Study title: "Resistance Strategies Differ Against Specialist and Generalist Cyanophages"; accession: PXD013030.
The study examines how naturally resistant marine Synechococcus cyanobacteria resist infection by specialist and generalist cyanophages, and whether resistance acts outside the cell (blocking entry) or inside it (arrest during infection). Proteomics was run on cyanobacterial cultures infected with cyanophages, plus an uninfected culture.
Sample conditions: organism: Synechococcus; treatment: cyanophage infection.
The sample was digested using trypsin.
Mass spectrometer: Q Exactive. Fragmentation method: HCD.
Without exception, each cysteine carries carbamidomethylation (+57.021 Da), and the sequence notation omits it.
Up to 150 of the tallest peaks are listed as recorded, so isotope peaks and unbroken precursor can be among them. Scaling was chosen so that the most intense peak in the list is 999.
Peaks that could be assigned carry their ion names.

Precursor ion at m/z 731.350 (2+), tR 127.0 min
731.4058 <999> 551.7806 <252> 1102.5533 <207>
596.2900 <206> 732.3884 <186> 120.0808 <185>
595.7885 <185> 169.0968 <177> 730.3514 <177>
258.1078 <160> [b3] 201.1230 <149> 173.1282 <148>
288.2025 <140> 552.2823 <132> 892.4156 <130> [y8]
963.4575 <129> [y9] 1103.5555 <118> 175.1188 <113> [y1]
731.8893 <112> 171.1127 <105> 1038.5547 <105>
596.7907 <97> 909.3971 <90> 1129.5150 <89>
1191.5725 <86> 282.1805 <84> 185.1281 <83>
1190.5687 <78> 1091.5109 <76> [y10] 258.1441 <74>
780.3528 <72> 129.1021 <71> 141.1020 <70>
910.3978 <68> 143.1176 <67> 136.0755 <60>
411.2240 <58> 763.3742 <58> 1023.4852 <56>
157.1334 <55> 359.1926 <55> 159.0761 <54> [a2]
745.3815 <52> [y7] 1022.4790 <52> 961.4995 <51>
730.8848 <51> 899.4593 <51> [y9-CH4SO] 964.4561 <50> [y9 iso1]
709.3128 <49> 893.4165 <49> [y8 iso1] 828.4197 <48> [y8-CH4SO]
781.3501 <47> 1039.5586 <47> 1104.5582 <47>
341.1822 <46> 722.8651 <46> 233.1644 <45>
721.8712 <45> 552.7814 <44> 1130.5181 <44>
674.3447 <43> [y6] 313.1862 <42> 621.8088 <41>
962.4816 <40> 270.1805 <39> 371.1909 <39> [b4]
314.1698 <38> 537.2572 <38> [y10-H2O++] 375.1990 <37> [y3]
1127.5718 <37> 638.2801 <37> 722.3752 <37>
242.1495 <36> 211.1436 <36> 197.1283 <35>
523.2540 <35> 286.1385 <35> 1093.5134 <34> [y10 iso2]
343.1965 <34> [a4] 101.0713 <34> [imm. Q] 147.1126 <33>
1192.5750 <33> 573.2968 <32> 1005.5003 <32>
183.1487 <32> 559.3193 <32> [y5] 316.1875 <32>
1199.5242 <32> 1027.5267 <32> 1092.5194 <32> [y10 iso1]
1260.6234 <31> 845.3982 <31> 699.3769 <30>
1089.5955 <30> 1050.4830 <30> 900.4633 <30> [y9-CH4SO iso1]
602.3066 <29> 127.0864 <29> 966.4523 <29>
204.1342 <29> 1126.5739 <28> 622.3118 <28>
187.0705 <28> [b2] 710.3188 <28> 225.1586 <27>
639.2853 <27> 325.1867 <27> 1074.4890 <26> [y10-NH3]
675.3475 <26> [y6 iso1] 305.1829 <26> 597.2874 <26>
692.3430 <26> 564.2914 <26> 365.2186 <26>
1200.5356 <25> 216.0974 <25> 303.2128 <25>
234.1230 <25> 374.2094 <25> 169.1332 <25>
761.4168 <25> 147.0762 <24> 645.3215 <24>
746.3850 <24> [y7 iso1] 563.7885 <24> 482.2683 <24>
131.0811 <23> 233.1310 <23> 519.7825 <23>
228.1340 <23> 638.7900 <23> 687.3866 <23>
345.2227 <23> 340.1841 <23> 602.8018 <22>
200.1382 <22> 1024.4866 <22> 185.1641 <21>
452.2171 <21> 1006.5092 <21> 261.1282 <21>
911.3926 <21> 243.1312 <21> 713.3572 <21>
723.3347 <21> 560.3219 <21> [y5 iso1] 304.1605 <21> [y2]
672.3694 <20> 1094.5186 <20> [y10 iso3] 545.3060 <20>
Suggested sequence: ADALQAM[Oxidation]ADALAER (90%)
Modified residues: oxidation on M7
Chemical formula: C59H100N18O23S
Share of listed intensity explained: 16%
Cleavages seen: 11 of 13
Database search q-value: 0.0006
Neutral mass: 1460.685 Da
Order not shown by the fragments: A1-D2, A10-L11